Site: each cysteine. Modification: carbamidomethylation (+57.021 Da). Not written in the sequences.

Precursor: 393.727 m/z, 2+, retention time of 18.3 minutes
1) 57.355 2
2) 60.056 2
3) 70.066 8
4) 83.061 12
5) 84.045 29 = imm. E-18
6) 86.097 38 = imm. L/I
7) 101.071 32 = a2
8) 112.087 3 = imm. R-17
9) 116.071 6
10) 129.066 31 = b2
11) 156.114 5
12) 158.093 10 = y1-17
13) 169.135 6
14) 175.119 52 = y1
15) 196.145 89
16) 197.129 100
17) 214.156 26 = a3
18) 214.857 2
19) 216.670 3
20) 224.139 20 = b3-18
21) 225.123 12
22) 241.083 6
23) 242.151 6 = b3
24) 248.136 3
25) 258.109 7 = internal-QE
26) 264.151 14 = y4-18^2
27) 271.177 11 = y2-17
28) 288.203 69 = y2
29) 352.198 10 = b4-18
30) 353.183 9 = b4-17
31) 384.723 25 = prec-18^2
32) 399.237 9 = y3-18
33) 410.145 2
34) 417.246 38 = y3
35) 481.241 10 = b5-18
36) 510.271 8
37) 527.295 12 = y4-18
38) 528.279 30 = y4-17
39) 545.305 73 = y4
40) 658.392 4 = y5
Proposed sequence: AGLQELR
P(correct): 0.98
Lower-ranked matches: n/a
PTMs: none
Elemental formula: C33H59N11O11
Calculated monoisotopic mass: 785.4396 Da
Intensity explained: 68%
Bond coverage: 5 of 6
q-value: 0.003
Order not shown by the fragments: A1-G2

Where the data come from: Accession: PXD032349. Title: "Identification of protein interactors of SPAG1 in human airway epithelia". Species of origin: Homo sapiens. Proteins were cut into peptides with trypsin. How were the spectra acquired? On Q Exactive HF, using HCD.